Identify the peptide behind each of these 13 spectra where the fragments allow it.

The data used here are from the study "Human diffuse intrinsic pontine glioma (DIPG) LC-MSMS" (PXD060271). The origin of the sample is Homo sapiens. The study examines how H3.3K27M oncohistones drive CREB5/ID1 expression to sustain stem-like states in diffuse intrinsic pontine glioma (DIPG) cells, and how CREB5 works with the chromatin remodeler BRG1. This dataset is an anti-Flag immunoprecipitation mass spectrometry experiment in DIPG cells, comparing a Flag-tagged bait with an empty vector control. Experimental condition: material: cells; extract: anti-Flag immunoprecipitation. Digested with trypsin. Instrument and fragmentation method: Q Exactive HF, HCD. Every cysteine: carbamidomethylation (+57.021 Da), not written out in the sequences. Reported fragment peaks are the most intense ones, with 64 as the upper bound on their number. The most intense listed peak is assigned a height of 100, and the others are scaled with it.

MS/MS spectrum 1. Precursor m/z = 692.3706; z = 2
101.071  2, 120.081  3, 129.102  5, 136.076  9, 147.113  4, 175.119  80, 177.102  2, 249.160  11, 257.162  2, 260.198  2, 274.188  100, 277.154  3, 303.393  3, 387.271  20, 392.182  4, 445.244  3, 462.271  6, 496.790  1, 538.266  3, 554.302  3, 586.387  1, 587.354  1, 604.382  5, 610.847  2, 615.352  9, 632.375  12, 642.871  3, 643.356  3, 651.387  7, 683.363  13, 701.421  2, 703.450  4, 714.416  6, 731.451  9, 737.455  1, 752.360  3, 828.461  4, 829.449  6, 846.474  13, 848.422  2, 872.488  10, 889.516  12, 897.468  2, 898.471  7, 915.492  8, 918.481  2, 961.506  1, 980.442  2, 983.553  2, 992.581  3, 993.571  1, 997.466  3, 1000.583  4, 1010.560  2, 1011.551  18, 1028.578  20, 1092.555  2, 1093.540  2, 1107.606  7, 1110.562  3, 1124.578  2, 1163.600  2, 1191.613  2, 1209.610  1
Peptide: none found

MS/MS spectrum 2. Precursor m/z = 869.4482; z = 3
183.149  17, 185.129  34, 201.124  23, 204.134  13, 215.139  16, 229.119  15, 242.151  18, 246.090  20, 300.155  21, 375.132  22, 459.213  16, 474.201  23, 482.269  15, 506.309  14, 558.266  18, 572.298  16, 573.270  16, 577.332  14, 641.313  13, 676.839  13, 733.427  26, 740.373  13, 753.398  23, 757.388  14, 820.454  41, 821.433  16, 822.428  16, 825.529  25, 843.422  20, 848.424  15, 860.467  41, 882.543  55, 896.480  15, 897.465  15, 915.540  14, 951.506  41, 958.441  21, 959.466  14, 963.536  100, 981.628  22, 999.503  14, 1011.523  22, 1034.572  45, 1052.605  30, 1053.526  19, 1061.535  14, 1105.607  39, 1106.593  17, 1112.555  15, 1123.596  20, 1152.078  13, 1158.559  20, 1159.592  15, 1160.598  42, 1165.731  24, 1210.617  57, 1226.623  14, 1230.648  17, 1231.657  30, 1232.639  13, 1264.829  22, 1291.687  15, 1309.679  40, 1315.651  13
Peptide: LATPTYGDLNHLVSATMSGVTTSLR selected as M+1
Confidence in the match: strong, 90%
Fragment annotation:
183.149  17 (n/a), 185.129  34 (b2+), 201.124  23 (n/a), 204.134  13 (n/a), 215.139  16 (n/a), 229.119  15 (n/a), 242.151  18 (n/a), 246.090  20 (n/a), 300.155  21 (int. TPT), 375.132  22 (n/a), 459.213  16 (n/a), 474.201  23 (n/a), 482.269  15 (n/a), 506.309  14 (n/a), 558.266  18 (n/a), 572.298  16 (n/a), 573.270  16 (n/a), 577.332  14 (y5+), 641.313  13 (n/a), 676.839  13 (n/a), 733.427  26 (y7+), 740.373  13 (n/a), 753.398  23 (n/a), 757.388  14 (n/a), 820.454  41 (y8+), 821.433  16 (n/a), 822.428  16 (n/a), 825.529  25 (n/a), 843.422  20 (n/a), 848.424  15 (n/a), 860.467  41 (n/a), 882.543  55 (n/a), 896.480  15 (n/a), 897.465  15 (n/a), 915.540  14 (n/a), 951.506  41 (y9+), 958.441  21 (n/a), 959.466  14 (n/a), 963.536  100 (n/a), 981.628  22 (n/a), 999.503  14 (n/a), 1011.523  22 (n/a), 1034.572  45 (n/a), 1052.605  30 (n/a), 1053.526  19 (n/a), 1061.535  14 (y20++), 1105.607  39 (n/a), 1106.593  17 (n/a), 1112.555  15 (n/a), 1123.596  20 (y11+), 1152.078  13 (y22-NH3++), 1158.559  20 (n/a), 1159.592  15 (b23++), 1160.598  42 (y22++), 1165.731  24 (n/a), 1210.617  57 (y12+), 1226.623  14 (n/a), 1230.648  17 (n/a), 1231.657  30 (n/a), 1232.639  13 (n/a), 1264.829  22 (n/a), 1291.687  15 (y13-H2O+), 1309.679  40 (y13+), 1315.651  13 (n/a)

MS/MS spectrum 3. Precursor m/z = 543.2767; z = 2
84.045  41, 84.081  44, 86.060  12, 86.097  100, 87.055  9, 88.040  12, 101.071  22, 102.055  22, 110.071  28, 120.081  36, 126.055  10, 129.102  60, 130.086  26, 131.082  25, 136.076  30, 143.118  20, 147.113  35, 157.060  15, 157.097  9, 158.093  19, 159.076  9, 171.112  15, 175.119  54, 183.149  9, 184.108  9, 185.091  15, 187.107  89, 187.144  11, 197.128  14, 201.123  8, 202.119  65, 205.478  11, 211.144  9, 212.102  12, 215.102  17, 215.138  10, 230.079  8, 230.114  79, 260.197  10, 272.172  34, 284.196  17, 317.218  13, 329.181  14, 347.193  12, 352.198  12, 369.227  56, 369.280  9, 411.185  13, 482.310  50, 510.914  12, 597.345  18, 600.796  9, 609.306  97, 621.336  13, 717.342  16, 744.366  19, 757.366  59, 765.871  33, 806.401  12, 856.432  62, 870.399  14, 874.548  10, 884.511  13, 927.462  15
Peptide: no reliable match

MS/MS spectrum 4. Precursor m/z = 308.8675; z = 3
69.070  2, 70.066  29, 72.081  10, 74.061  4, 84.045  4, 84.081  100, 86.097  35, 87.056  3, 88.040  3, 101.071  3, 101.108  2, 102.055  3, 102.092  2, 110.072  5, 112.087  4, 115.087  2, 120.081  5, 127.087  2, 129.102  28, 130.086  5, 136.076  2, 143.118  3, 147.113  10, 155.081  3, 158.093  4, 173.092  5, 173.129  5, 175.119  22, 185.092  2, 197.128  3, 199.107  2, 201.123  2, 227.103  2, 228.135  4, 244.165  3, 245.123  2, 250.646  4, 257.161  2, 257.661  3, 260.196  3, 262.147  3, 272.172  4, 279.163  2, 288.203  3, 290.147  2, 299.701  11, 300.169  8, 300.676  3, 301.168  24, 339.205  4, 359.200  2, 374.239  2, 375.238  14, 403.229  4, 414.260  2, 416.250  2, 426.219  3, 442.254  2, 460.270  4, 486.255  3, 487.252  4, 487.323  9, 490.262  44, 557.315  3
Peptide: none found

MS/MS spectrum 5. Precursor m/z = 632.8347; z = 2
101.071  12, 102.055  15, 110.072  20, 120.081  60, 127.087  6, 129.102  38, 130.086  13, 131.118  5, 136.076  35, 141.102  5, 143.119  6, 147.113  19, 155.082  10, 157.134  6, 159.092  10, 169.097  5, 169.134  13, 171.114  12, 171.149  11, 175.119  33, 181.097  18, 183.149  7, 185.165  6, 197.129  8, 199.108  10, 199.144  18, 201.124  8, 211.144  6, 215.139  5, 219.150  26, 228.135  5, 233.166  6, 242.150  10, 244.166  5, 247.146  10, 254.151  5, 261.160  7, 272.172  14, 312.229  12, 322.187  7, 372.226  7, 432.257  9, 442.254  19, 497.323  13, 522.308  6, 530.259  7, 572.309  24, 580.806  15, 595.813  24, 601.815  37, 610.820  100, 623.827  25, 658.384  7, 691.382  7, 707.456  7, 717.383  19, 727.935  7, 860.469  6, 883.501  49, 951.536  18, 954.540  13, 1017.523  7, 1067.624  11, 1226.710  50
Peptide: unidentified

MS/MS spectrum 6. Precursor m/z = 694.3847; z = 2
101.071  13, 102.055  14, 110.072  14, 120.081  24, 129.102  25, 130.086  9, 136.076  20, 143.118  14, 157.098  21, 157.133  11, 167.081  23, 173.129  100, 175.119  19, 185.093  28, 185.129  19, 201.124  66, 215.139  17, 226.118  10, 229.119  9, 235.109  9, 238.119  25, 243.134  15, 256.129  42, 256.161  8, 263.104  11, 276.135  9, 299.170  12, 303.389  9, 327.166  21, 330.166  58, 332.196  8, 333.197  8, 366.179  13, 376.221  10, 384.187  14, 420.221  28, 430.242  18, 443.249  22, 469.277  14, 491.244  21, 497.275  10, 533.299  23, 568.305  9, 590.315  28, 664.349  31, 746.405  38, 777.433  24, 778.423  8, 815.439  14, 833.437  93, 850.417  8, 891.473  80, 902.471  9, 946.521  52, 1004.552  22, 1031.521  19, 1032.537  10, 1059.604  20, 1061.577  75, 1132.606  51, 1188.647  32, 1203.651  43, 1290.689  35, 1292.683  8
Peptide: no peptide assigned

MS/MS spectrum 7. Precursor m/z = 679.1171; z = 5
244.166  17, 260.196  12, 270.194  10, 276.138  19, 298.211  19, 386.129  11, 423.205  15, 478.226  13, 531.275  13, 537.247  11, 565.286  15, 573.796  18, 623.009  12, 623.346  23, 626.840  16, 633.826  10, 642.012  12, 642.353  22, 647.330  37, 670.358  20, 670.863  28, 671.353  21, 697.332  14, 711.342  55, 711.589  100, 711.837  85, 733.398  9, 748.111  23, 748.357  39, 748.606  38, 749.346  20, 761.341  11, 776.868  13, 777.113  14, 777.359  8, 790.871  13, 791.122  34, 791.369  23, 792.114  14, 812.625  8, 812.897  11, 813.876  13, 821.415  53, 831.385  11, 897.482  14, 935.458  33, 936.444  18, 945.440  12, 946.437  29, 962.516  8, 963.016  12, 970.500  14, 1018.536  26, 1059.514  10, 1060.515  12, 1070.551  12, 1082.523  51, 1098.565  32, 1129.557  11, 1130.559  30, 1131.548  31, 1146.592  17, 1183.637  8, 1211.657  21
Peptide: not identified

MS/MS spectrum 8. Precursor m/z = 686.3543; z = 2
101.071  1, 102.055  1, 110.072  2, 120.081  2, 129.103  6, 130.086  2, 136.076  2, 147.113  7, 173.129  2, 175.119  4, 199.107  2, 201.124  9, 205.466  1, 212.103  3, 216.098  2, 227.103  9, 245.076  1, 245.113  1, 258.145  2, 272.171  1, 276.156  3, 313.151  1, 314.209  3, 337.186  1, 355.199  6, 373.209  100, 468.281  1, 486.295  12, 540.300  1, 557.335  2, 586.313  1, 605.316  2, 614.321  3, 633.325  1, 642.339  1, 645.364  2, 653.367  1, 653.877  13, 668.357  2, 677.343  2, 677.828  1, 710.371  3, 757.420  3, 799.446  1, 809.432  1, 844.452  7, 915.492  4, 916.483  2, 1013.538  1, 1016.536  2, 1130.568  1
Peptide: GSPNTASAEATLPR
Confidence in the match: strong, 90%
Precursor mass error: +11.0 ppm | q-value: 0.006
Fragment annotation:
101.071  1 (n/a), 102.055  1 (imm. E), 110.072  2 (n/a), 120.081  2 (n/a), 129.103  6 (n/a), 130.086  2 (n/a), 136.076  2 (n/a), 147.113  7 (n/a), 173.129  2 (n/a), 175.119  4 (y1+), 199.107  2 (n/a), 201.124  9 (n/a), 205.466  1 (n/a), 212.103  3 (n/a), 216.098  2 (n/a), 227.103  9 (n/a), 245.076  1 (n/a), 245.113  1 (n/a), 258.145  2 (n/a), 272.171  1 (y2+), 276.156  3 (n/a), 313.151  1 (n/a), 314.209  3 (n/a), 337.186  1 (n/a), 355.199  6 (n/a), 373.209  100 (n/a), 468.281  1 (n/a), 486.295  12 (y4+), 540.300  1 (n/a), 557.335  2 (y5+), 586.313  1 (n/a), 605.316  2 (y12-H2O++), 614.321  3 (y12++), 633.325  1 (n/a), 642.339  1 (n/a), 645.364  2 (n/a), 653.367  1 (n/a), 653.877  13 (n/a), 668.357  2 (n/a), 677.343  2 (precursor-H2O++), 677.828  1 (precursor-NH3++), 710.371  3 (n/a), 757.420  3 (y7+), 799.446  1 (n/a), 809.432  1 (n/a), 844.452  7 (y8+), 915.492  4 (y9+), 916.483  2 (n/a), 1013.538  1 (n/a), 1016.536  2 (y10+), 1130.568  1 (y11+)

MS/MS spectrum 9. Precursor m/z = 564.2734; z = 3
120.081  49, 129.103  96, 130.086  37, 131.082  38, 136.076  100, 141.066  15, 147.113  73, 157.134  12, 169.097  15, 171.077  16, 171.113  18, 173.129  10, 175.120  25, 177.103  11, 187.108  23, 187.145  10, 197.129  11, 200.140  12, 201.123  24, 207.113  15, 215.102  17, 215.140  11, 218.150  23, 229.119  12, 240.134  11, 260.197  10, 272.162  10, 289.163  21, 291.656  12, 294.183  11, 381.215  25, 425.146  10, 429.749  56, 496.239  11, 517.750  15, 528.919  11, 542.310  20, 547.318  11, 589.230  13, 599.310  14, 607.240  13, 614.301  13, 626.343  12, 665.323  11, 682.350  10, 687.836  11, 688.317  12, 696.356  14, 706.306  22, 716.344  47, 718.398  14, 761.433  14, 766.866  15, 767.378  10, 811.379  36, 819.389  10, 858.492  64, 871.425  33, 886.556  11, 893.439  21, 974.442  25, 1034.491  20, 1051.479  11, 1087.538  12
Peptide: no peptide assigned

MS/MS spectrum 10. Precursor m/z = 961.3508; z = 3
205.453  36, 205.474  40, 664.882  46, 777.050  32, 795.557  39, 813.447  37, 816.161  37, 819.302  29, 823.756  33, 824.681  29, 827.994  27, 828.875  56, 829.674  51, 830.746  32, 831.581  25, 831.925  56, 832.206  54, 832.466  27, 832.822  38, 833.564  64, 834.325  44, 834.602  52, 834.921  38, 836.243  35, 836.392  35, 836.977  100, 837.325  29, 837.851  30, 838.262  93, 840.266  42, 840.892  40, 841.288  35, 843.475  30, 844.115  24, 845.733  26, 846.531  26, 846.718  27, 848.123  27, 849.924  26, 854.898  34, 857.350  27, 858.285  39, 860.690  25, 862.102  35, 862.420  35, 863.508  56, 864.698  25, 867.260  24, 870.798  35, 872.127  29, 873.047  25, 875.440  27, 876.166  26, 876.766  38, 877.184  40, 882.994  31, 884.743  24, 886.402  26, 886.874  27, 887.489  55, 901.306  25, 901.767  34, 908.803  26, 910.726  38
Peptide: unknown

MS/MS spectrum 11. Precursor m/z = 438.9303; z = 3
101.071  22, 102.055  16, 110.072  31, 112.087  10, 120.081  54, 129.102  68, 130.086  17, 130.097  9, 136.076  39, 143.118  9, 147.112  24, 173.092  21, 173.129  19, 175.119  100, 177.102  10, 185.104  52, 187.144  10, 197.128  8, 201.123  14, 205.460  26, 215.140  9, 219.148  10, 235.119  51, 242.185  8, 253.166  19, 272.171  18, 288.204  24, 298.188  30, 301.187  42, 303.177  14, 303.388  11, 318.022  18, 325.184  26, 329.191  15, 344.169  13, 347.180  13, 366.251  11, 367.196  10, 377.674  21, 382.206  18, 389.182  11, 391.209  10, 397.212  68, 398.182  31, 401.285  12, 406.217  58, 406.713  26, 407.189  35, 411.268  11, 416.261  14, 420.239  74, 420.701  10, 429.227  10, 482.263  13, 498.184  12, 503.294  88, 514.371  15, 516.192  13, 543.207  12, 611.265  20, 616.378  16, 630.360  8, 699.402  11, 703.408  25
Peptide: LKELQSLSLQR
Confidence in the match: strong, 95%
Precursor mass error: +1.8 ppm | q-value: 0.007
Fragment annotation:
101.071  22 (imm. Q), 102.055  16 (imm. E), 110.072  31 (n/a), 112.087  10 (imm. R-NH3), 120.081  54 (n/a), 129.102  68 (n/a), 130.086  17 (n/a), 130.097  9 (n/a), 136.076  39 (n/a), 143.118  9 (n/a), 147.112  24 (n/a), 173.092  21 (n/a), 173.129  19 (n/a), 175.119  100 (y1+), 177.102  10 (n/a), 185.104  52 (n/a), 187.144  10 (n/a), 197.128  8 (n/a), 201.123  14 (n/a), 205.460  26 (n/a), 215.140  9 (n/a), 219.148  10 (n/a), 235.119  51 (n/a), 242.185  8 (b2+), 253.166  19 (n/a), 272.171  18 (n/a), 288.204  24 (n/a), 298.188  30 (n/a), 301.187  42 (n/a), 303.177  14 (y2+), 303.388  11 (n/a), 318.022  18 (n/a), 325.184  26 (n/a), 329.191  15 (n/a), 344.169  13 (n/a), 347.180  13 (n/a), 366.251  11 (n/a), 367.196  10 (n/a), 377.674  21 (n/a), 382.206  18 (n/a), 389.182  11 (n/a), 391.209  10 (n/a), 397.212  68 (n/a), 398.182  31 (n/a), 401.285  12 (n/a), 406.217  58 (n/a), 406.713  26 (n/a), 407.189  35 (n/a), 411.268  11 (n/a), 416.261  14 (y3+), 420.239  74 (n/a), 420.701  10 (n/a), 429.227  10 (n/a), 482.263  13 (n/a), 498.184  12 (n/a), 503.294  88 (y4+), 514.371  15 (n/a), 516.192  13 (n/a), 543.207  12 (n/a), 611.265  20 (n/a), 616.378  16 (y5+), 630.360  8 (n/a), 699.402  11 (b6+), 703.408  25 (y6+)

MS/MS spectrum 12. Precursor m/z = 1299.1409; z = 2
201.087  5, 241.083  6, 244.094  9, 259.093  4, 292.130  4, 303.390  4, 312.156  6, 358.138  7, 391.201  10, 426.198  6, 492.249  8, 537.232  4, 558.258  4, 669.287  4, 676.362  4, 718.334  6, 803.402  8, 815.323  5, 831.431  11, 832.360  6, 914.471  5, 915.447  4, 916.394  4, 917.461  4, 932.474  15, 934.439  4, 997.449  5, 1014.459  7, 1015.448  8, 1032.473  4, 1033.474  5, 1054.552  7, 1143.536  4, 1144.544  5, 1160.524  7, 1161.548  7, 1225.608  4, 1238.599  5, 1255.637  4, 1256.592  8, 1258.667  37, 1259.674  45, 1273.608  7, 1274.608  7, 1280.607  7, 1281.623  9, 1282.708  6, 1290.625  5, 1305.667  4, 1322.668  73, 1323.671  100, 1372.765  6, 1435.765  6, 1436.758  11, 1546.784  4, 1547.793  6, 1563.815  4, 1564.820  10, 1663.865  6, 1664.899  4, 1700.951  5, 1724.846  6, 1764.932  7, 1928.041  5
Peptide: none found

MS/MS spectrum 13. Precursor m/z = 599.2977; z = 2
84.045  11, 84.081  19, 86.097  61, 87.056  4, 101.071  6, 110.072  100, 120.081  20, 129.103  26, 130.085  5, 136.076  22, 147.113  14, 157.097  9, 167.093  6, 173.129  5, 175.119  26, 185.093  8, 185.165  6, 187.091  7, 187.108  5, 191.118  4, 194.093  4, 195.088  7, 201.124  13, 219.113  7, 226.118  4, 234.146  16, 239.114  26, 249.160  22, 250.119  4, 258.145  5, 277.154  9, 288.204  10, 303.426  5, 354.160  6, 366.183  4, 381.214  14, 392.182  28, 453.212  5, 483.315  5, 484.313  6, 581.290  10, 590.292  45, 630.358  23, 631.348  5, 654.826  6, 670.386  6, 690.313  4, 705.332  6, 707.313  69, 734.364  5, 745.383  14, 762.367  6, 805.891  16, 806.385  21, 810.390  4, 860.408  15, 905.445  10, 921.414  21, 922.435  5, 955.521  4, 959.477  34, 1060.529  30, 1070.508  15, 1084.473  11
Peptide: none found